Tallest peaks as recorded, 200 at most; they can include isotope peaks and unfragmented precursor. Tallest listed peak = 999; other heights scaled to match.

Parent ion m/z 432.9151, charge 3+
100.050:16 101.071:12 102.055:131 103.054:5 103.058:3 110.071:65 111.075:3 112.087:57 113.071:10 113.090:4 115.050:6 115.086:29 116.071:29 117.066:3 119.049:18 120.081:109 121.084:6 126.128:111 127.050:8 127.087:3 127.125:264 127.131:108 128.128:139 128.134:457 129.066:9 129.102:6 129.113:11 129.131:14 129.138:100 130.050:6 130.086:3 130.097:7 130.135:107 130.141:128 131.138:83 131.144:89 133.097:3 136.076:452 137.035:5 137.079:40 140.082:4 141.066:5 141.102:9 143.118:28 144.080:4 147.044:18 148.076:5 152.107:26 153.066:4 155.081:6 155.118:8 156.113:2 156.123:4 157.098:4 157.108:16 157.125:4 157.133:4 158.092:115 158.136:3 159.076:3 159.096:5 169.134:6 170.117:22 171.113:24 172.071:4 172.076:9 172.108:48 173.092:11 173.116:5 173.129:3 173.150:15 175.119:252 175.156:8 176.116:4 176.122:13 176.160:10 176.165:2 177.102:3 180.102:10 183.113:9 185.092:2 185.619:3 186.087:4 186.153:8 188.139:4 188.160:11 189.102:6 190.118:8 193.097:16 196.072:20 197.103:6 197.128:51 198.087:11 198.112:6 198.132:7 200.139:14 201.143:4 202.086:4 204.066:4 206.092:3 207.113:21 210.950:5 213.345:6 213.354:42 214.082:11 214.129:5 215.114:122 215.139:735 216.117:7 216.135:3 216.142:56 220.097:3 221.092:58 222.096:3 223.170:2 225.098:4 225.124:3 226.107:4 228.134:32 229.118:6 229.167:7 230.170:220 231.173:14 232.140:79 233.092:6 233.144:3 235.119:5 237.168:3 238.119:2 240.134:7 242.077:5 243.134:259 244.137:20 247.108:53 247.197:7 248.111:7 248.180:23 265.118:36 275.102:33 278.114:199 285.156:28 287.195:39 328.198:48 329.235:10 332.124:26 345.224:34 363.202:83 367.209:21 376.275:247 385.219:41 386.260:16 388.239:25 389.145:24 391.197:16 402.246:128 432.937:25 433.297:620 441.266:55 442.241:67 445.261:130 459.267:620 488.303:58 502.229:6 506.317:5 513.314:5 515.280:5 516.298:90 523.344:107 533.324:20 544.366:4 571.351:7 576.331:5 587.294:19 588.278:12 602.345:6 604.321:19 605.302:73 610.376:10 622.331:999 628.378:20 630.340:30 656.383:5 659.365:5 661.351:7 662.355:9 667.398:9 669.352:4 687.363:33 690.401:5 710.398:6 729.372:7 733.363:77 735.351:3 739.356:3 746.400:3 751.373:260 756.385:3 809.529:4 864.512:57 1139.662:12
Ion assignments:
| m/z | ion |
|---|---|
| 376.275 | y1 +K[+229.1629] |
| 523.344 | y2 +F |
| 610.376 | y3 +S |
| 667.398 | y4 +G |
| 287.195 | b1 +[+229.1629]-G |
| 388.239 | b2 +T |
| 445.261 | b3 +G |
| 516.298 | b4 +A |
| 630.340 | b5 +N |
| 687.363 | b6 +G |
| 506.317 | y2-NH3 |
| 669.352 | b6-H2O |
| 756.385 | b7-H2O |
| 488.303 | a4 |
| 602.345 | a5 |
| 659.365 | a6 |
| 120.081 | Imm-F |
| 230.170 | tag ion |
| 126.128 | tag reporter |
| 127.125 | tag reporter |
| 127.131 | tag reporter |
| 128.128 | tag reporter |
| 128.134 | tag reporter |
| 129.131 | tag reporter |
| 129.138 | tag reporter |
| 130.135 | tag reporter |
| 130.141 | tag reporter |
| 131.138 | tag reporter |
| 131.144 | tag reporter |
| 121.084 | Imm-F isotope |
| 231.173 | tag ion isotope |
Plausible peptides: {"[+229.1629]-GTGANGSFK[+229.1629]": "90%"}
Molecular formula: C51[13C]8H95N13[15N]2O17 | Monoisotopic mass: 1295.7239 Da | Precursor error: -0.4 ppm | Bond coverage: 8 of 8 | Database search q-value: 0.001 | Protein match: Histone H1.10 (H1-10, Q92522) | Taxon: Homo sapiens | Order not fixed by the main ion series: none

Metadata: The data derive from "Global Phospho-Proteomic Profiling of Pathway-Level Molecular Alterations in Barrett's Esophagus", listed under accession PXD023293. Sampled organism(s): Homo sapiens. Sample conditions: material: esophageal biopsy; multiplexed: Barrett's esophagus, paired adjacent normal and non-Barrett's control biopsies. The peptides come from proteins digested with trypsin. Which instrument? Q Exactive HF-X. Fragment m/z values are singly charged equivalents where a charge could be assigned, and as recorded otherwise.